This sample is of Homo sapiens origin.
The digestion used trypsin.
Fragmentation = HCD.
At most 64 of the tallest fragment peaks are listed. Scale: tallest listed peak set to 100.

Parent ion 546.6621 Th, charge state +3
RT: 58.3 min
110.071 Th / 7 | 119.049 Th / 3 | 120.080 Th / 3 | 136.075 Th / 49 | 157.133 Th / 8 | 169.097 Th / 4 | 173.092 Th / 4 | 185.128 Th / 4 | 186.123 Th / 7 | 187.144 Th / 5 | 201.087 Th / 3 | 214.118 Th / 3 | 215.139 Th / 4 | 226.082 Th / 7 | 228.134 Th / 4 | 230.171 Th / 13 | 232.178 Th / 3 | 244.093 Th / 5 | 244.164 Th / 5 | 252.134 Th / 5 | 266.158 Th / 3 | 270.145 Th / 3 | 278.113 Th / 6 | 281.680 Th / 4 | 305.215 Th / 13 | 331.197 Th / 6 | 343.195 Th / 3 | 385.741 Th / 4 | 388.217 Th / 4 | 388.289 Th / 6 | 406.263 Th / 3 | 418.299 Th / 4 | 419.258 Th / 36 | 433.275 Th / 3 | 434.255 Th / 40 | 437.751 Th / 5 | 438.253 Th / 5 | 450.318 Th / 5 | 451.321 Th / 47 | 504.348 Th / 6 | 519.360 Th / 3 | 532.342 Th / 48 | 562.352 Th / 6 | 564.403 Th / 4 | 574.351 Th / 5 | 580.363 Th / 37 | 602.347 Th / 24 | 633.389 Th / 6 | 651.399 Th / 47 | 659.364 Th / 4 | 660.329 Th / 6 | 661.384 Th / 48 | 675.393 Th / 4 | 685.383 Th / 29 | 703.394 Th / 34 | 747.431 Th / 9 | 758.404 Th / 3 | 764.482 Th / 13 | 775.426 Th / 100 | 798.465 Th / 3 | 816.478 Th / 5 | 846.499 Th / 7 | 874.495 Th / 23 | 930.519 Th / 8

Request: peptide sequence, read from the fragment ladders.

Precursor neutral mass is 1636.964 Da (m/z 546.6621, charge state 3+).

Starting from water plus a proton (19.018), the y series reads from the C-terminus:
y1 451.321: +432.303 = K(+304.21)
y2 580.363: +129.042 = E
y3 651.399: +71.036 = A
y4 764.482: +113.083 = L/I
Delta (MH+ - last y): 873.49 = a gap, left open

Reading the b ions from the N-terminus, with a proton (1.007) as the start:
b1 419.258: +418.251 = N with the terminal +304.21
b2 532.342: +113.084 = L/I
b3 661.384: +129.042 = E
b4 775.426: +114.042 = N
b5 874.495: +99.069 = V

Result: [+304.2071]-NLENVLAEK[+304.2071], 1636.965 Da (calculated). Note that the steps do not separate L from I.

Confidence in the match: 0.99
Annotated peaks: 157.133 int. LA-CO, 173.092 int. AE-CO, 185.128 int. LA, 186.123 int. NV-CO, 201.087 int. AE, 214.118 int. NV, 226.082 int. EN-H2O, 244.093 int. EN, 281.680 y2-H2O^2, 305.215 intact tag, 419.258 b1, 451.321 y1, 504.348 a2, 532.342 b2, 562.352 y2-H2O, 580.363 y2, 633.389 a3, 651.399 y3, 661.384 b3, 747.431 a4, 758.404 b4-NH3, 764.482 y4, 775.426 b4, 846.499 a5, 874.495 b5